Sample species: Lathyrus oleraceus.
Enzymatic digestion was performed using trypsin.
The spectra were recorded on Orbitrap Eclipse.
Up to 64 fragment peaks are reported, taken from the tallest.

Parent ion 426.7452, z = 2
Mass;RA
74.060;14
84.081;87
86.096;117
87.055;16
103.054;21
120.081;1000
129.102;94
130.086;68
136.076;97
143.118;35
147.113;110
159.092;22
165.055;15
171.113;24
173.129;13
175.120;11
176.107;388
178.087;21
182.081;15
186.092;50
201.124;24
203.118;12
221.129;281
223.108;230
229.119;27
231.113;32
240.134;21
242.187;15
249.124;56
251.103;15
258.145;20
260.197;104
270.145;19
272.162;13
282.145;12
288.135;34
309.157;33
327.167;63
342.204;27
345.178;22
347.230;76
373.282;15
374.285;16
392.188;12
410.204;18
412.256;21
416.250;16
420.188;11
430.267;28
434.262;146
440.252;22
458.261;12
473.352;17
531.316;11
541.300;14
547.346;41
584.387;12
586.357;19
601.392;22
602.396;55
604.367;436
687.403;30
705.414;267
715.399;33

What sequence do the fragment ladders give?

At charge 2+, a precursor m/z of 426.7452 gives a neutral mass of 851.476 Da.

y ions, from the C-terminus, starting at water plus a proton (19.018):
y1 147.113: +128.095 = K
y2 260.197: +113.084 = L/I
y3 347.230: +87.033 = S
y4 434.262: +87.032 = S
y5 547.346: +113.084 = L/I
y6 604.367: +57.021 = G
y7 705.414: +101.047 = T
End of the y ladder to MH+: 147.07 = F

Spectrum assigned to FTGLSSLK (calc. 851.475 Da). The mass differences alone cannot distinguish L from I.

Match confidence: 99%
Annotation:
m/z 120.081: imm(F)
m/z 604.367: y6
m/z 221.129: a2
m/z 705.414: y7
m/z 434.262: y4
m/z 86.096: imm(L/I)
m/z 147.113: y1
m/z 260.197: y2
m/z 129.102: y1-H2O
m/z 84.081: imm(K-NH3)
m/z 347.230: y3
m/z 130.086: y1-NH3
m/z 249.124: b2
m/z 547.346: y5
m/z 143.118: internal GL-CO
m/z 288.135: b3-H2O
m/z 231.113: b2-H2O
m/z 687.403: y7-H2O
m/z 171.113: internal GL
m/z 201.124: internal LS
m/z 345.178: internal GLSS
m/z 240.134: internal GLS-H2O
m/z 258.145: internal GLS
m/z 586.357: y6-H2O
m/z 416.250: y4-H2O
m/z 242.187: y2-H2O
m/z 74.060: imm(T)
m/z 272.162: internal TGL
m/z 173.129: internal LS-CO